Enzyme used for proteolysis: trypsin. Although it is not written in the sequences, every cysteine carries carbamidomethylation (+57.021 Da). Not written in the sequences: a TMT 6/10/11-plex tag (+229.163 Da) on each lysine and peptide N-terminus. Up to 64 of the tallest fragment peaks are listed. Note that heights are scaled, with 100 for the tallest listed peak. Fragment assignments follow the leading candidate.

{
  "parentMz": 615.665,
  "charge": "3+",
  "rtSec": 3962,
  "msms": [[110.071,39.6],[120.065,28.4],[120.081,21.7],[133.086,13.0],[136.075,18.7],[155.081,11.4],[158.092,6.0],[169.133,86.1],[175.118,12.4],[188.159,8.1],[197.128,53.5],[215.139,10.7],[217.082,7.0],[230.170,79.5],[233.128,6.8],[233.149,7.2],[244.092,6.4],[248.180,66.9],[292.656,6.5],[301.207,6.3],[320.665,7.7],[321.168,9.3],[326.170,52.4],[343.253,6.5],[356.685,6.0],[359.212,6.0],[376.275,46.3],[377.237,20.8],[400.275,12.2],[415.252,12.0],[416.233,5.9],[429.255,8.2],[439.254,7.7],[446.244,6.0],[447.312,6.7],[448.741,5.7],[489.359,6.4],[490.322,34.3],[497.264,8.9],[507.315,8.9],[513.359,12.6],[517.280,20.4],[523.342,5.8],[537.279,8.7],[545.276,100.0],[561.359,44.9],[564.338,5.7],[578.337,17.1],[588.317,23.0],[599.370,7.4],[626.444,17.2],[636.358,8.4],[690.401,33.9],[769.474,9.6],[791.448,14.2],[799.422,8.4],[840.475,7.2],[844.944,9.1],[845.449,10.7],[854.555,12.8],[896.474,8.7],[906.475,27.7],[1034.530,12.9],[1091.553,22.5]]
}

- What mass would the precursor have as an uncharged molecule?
  Subtract 1.00728 from the m/z and multiply the result by 3: 1843.973 Da.

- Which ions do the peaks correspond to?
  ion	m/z
y1+	120.065
imm. F	120.081
y2-H2O+	215.139
tag ion	230.170
y2+	233.149
int. PVE	326.170
b1+	377.237
int. PVEI	439.254
b2+	490.322
b3+	561.359
b4+	690.401
b5+	791.448
b6+	906.475
b7+	1034.530
b8+	1091.553

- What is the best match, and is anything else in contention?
  FLAETDQGPVPVEIT
Confidence: confident, 99%
Next best: n/a

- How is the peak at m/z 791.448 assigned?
  For m/z 791.448, the assignment is b5+: the first 5 residues (FLAET), charge 1+.